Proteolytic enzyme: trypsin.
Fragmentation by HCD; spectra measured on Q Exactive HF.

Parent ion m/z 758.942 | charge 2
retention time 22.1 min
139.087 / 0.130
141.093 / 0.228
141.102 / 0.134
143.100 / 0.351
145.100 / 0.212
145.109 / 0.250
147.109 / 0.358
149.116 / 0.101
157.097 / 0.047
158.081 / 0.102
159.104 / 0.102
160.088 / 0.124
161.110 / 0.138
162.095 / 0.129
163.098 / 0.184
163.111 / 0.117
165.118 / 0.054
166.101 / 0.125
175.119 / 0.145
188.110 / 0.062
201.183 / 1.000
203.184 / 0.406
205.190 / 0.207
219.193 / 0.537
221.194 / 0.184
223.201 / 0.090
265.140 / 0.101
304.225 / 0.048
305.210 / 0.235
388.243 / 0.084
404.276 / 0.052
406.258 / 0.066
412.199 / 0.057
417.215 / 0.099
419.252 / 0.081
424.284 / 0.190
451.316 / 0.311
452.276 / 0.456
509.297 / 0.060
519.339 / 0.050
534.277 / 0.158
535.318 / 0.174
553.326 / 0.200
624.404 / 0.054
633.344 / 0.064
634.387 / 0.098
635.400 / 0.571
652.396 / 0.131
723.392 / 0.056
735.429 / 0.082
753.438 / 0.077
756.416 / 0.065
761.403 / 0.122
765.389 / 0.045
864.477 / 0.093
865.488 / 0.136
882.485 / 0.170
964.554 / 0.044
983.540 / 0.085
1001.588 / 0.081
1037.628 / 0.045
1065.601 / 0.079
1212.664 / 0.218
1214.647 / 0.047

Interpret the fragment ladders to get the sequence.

Precursor (2+) at m/z 758.942: neutral mass 1515.869 Da.

y ladder as read from the C-terminus, with water plus a proton (19.018) as the base:
y1 451.316: +432.298 = K(+304.21)
y3 635.400: +184.084 = a gap (could be P + S, in either order)
y5 865.488: +230.088 = a gap (could be E + T, in either order)
y6 964.554: +99.066 = V
y7 1065.601: +101.047 = T
Whole peptide (MH+) minus the last y ion: 451.28 = F with the terminal +304.21

Here is the b series, read from the N-terminus and starting from a proton (1.007):
b1 452.276: +451.269 = F with the terminal +304.21
b2 553.326: +101.050 = T
b3 652.396: +99.070 = V
b4 753.438: +101.042 = T
b5 882.485: +129.047 = E
Beyond the last b ion, up to the whole peptide (MH+, less water): 616.38 = residues left unassigned

Result: (itraq8)-FTVTE<184.084>K(itraq8), incomplete where a mass is shown.

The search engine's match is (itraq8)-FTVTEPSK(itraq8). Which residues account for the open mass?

PS accounts for the 184.084 gap (calc. 184.085).
Peptide mass: 1515.876 Da (calculated).

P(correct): 99%
Peak labels:
- 305.21: intact tag
- 424.28: a(1)
- 451.32: y(1)
- 452.28: b(1)
- 535.32: b(2)-18
- 553.33: b(2)
- 624.40: a(3)
- 634.39: b(3)-18
- 635.40: y(3)
- 652.40: b(3)
- 735.43: b(4)-18
- 753.44: b(4)
- 864.48: b(5)-18
- 865.49: y(5)
- 882.49: b(5)
- 964.55: y(6)
- 1065.60: y(7)